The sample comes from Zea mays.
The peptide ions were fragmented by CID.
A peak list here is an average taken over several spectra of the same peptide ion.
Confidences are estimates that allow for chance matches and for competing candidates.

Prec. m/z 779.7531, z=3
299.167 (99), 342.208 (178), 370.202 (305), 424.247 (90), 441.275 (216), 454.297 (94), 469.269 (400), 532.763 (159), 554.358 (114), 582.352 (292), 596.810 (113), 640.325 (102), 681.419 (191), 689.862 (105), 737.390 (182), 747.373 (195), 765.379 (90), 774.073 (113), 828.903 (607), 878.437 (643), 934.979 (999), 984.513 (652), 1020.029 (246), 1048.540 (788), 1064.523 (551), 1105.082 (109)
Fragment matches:
934.979  y16++
1048.540  y19++
984.513  y17++
878.437  y15++
828.903  y14++
1064.523  y9
469.269  b6
370.202  b5
582.352  b7
1020.029  y18++
441.275  a6
747.373  y13++
681.419  b8
342.208  a5
532.763  y9++
554.358  a7
774.073  precursor-NH3+++
596.810  y10++
1105.082  y20++
689.862  y12++
640.325  y11++
299.167  b4
765.379  y6
Top hit: GALGAVLVYDVSKPTTFENISR
Chance of being right: 99%
Formula: C105H169N27O33
Calculated monoisotopic mass: 2336.2376 Da
Share of listed intensity explained: 95%
Backbone bonds with an ion: 13 of 21